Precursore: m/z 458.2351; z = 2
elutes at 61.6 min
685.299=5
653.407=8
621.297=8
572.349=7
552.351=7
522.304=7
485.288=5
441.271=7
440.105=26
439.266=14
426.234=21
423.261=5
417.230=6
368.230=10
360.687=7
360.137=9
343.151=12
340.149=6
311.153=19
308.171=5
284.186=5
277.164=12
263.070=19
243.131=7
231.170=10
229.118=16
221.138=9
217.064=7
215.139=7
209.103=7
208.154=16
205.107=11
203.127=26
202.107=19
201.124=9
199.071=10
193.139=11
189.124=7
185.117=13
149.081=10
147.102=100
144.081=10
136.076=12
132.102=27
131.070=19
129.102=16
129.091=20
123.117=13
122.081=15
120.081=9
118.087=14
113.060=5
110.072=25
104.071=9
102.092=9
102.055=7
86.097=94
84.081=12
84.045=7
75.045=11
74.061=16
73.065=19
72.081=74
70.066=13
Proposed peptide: M[Oxidation]DTLAHVL (prob. 0.99)
PTMs: oxidation on M1 | Chemical formula: C39H66N10O13S | Theoretical neutral mass: 914.4532 Da | Matched intensity: 37% | Cleavages seen: 6 of 7 | Taxon: Homo sapiens | Order taken from the database: M1-D2
Identified fragments: imm V = 72.081, imm T = 74.061, imm L/I = 86.097, imm H = 110.072, y1 = 132.102, b2-CH4SO = 199.071, y2 = 231.170, b2 = 263.070, int. AHV = 308.171, b6^2 = 343.151, y3 = 368.230, p-CH4SO^2 = 426.234, y4 = 439.266, y5 = 552.351, b6-CH4SO = 621.297, b6 = 685.299

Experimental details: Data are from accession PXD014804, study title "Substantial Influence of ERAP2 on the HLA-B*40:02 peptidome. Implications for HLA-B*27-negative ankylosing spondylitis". Sample source (organism): Homo sapiens. The sample: strain: HMy2.C1R transfected with HLA-B*40:02; material: B lymphoblastoid cells; extract: HLA class I-bound peptides (W6/32 immunoaffinity, acid elution). Note that the peptides were measured with no protease digestion. Acquisition details: instrument Q Exactive, fragmentation HCD.